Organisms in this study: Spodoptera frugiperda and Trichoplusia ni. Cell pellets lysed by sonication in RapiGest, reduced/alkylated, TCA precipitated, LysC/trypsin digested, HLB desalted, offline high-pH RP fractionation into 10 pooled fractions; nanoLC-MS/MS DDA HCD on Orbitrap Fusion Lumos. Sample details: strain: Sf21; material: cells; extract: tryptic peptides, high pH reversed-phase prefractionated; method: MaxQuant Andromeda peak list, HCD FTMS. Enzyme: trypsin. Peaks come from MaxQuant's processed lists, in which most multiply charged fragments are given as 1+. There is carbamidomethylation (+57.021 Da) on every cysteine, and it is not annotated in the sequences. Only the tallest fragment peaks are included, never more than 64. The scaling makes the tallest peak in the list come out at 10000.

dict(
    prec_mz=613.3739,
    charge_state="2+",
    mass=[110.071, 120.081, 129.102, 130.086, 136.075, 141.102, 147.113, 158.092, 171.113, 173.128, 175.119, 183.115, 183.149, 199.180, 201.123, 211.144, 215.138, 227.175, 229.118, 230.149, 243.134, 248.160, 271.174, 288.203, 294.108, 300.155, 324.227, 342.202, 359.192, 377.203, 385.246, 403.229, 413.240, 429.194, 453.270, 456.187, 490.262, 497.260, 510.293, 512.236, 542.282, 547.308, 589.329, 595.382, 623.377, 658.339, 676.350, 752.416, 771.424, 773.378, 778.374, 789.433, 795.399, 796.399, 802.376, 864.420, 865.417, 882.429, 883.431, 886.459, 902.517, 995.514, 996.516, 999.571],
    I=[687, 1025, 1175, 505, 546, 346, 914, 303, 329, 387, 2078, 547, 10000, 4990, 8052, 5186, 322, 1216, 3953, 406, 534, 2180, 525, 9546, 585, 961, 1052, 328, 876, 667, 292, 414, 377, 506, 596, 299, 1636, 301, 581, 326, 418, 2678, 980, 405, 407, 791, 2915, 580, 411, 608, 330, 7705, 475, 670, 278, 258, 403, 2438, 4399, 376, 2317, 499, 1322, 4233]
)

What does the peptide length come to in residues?
11 residues in total.

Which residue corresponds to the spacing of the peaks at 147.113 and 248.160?
Here the gap is 101.047, a match for threonine (T) with its residue mass of 101.048.

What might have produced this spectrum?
{"LLPIIEGLETK": 0.99}

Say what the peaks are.
y1-H2O at 129.102, y1-NH3 at 130.086, y1 at 147.113, a2 at 199.180, b2 at 227.175, y2-H2O at 230.149, y2 at 248.160, internal IEG at 300.155, b3 at 324.227, y3-H2O at 359.192, y3 at 377.203, internal IIEG at 413.240, internal EGLE at 429.194, internal PIIE at 453.270, internal PIIEG at 510.293, y5 at 547.308, internal PIIEGL at 623.377, y6-H2O at 658.339, y6 at 676.350, y7-H2O at 771.424, y7 at 789.433, y8 at 902.517, y9 at 999.571

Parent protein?
Protein diaphanous isoform X2 (LOC118280235, A0A9R0E408, Spodoptera frugiperda), residues 269 to 279.

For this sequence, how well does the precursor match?
The theoretical value, m/z 613.3737, yields a relative error of +0.3 ppm.

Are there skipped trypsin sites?
None.